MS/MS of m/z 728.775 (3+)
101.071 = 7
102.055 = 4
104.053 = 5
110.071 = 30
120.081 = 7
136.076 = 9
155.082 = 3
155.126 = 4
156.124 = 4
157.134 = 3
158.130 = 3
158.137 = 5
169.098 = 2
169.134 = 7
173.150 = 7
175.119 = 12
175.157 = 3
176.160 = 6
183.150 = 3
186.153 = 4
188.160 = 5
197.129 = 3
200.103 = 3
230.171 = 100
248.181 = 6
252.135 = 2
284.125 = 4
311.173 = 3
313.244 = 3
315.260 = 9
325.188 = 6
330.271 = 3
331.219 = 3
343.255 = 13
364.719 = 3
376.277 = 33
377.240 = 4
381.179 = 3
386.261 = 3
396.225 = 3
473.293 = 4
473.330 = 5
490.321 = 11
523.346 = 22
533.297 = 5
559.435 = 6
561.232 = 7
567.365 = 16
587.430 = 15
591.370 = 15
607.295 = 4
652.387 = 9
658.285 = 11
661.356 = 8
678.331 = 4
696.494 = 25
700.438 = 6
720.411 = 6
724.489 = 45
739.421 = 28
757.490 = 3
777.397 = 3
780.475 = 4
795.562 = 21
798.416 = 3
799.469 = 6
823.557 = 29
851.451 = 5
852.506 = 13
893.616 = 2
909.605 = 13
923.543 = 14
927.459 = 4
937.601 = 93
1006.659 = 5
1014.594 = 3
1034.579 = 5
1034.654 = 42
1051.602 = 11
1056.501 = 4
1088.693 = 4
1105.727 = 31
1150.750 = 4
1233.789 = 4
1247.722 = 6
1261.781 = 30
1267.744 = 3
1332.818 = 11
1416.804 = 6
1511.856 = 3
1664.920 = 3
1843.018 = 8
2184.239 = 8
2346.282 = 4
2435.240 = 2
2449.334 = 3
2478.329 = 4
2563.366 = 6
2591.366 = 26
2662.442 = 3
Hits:
#1 [TMT6plex]-K[TMT6plex]HVNPVQALSEFK[TMT6plex] | very high, 99%
Modifications: a TMT 6/10/11-plex tag on the N-terminus, a TMT 6/10/11-plex tag on K1 and a TMT 6/10/11-plex tag on K13
Monoisotopic mass: 2183.3035 Da
Explained intensity: 64%
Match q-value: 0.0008
From protein: Catenin alpha-1 (CTNNA1, P35221)
Protein's organism: Homo sapiens
Measured neutral mass: 2183.303 Da
Ion assignments:
101.071: imm Q
102.055: imm E
110.071: imm H
120.081: imm F
169.134: internal PV-CO
197.129: internal PV
200.103: internal QA
230.171: tag ion
311.173: internal VNP
325.188: internal PVQ
376.277: y1+
396.225: internal PVQA
523.346: y2+
559.435: a1+
567.365: b6++
587.430: b1+
652.387: y3+
696.494: a2+
724.489: b2+
739.421: y4+
795.562: a3+
823.557: b3+
852.506: y5+
909.605: a4+
923.543: y6+
937.601: b4+
1006.659: a5+
1034.579: y7-NH3+
1034.654: b5+
1051.602: y7+
1233.789: a7+
1247.722: y9+
1261.781: b7+
1332.818: b8+

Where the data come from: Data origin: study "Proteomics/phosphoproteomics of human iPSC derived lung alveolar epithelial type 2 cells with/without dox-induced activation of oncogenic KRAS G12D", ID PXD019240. This sample is of Homo sapiens origin. Sample conditions: strain: iPSC line with NKX2-1 GFP and SFTPC tdTomato reporters; material: iPSC-derived alveolar epithelial type 2 cells; genotype: doxycycline-inducible KRAS G12D in AAVS1; extract: whole proteome; tmt mix: doxycycline vs vehicle. Cleavage enzyme: trypsin. What were the spectra measured on? Q Exactive HF-X. Fragment peaks have been charge-reduced to 1+ wherever their charge could be determined.